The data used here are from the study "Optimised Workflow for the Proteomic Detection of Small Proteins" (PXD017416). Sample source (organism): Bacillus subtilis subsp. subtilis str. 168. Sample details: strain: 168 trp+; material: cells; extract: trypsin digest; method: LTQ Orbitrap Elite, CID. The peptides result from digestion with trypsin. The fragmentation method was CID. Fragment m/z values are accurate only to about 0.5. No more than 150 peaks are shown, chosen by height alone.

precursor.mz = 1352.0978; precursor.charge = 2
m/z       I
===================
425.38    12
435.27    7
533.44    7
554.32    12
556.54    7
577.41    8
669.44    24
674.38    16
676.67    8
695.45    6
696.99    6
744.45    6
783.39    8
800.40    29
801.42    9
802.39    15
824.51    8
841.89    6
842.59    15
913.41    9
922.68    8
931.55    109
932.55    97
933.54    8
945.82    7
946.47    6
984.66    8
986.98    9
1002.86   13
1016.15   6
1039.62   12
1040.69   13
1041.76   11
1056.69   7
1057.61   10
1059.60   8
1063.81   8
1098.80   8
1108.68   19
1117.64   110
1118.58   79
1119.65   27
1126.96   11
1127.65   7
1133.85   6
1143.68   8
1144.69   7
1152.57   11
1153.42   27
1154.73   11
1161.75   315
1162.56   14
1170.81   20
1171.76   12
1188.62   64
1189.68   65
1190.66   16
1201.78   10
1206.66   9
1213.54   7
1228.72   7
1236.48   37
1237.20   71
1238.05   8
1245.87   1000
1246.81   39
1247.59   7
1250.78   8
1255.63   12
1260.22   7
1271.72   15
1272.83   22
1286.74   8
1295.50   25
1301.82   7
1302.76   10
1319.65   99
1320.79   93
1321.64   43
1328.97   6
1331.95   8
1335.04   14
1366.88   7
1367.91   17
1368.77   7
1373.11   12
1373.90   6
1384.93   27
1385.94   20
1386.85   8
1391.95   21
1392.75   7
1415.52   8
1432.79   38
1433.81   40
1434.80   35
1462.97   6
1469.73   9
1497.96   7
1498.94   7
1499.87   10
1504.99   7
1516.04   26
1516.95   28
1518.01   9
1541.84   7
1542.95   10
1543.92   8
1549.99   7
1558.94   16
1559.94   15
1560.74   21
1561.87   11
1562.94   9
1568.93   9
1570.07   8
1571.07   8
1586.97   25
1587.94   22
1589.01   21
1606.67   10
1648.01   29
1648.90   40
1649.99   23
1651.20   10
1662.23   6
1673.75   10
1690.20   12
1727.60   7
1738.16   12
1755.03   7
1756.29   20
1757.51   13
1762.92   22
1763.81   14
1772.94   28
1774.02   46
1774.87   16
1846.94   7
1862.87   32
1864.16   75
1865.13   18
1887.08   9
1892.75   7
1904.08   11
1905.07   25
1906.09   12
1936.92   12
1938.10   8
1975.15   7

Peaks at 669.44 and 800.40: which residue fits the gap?
Observed 130.96, residue mass 131.04, matched to methionine (M).

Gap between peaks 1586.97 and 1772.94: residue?
The difference is 185.97, which corresponds to tryptophan (W), residue mass 186.08.

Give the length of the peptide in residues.
Residue count: 23.

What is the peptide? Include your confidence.
DVPAPDVFTNSQIMAWMMDEYSR 99%

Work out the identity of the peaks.
669.44 y5+ | 800.40 y6+ | 931.55 y7+ | 1117.64 y8+ | 1188.62 y9+ | 1319.65 y10+ | 1432.79 y11+ | 1560.74 y12+ | 1862.87 y15+ | 1384.93 b13+ | 1586.97 b15+ | 1772.94 b16+ | 801.42 y6+ 13C | 1118.58 y8+ 13C | 1320.79 y10+ 13C | 1385.94 b13+ 13C | 1433.81 y11+ 13C | 1561.87 y12+ 13C | 1587.94 b15+ 13C

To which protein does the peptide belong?
Cryptic catabolic NAD-specific glutamate dehydrogenase GudB (gudB, P50735), residues 154 to 176.